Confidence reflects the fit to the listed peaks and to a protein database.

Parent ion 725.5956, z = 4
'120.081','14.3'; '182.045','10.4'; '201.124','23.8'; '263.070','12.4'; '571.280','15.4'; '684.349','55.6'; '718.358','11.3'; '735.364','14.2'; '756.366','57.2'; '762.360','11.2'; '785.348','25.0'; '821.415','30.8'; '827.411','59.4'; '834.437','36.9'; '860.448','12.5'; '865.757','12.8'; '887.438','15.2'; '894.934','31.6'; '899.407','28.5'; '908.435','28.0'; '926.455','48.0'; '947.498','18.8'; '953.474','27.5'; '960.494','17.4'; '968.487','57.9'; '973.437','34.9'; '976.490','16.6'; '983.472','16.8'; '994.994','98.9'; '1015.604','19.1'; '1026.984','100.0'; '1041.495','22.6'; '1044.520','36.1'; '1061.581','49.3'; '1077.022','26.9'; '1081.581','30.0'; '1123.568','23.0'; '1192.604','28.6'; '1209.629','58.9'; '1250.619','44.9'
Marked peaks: y4 at 571.280, y5 at 684.349, y6 at 821.415, y7 at 968.487, y8 at 1081.581, y9 at 1209.629, y15++ at 983.472, y16++ at 1026.984, b2 at 263.070, y9-NH3 at 1192.604, y16-CH4SO++ at 994.994, immonium F at 120.081
Proposed peptide: DM(+15.99)TDLGVVSLEM(+15.99)ETHQIFHLMHQR
Confidence in the match: probable
Could also be: none close
Modifications: oxidation on M2 and oxidation on M12
Calculated monoisotopic mass: 2898.3463 Da
Precursor error: +2.4 ppm
Cleavages seen: 9 of 23
From protein: Phosphorylase family protein (BN1205_094720, A0A0F7V4E5)
Organism: Toxoplasma gondii
Order taken from the database: D1-M2, T3-V8, L10-H15, M21-R24

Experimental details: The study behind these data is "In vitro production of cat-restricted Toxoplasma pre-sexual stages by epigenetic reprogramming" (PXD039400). The study's record names Homo sapiens and Toxoplasma gondii RH. Sample conditions: strain: RH AP2XII-1 mAID / AP2XI-2 mAID; material: infected human foreskin fibroblast cells; genotype: AP2XII-1 and AP2XI-2 conditional double knockdown (auxin-inducible degron); treatment: indole-3-acetic acid (AP2 depletion); time: 48 h; medium: DMEM with 10% fetal bovine serum. The protease used was trypsin. Spectrometer: Q Exactive HF.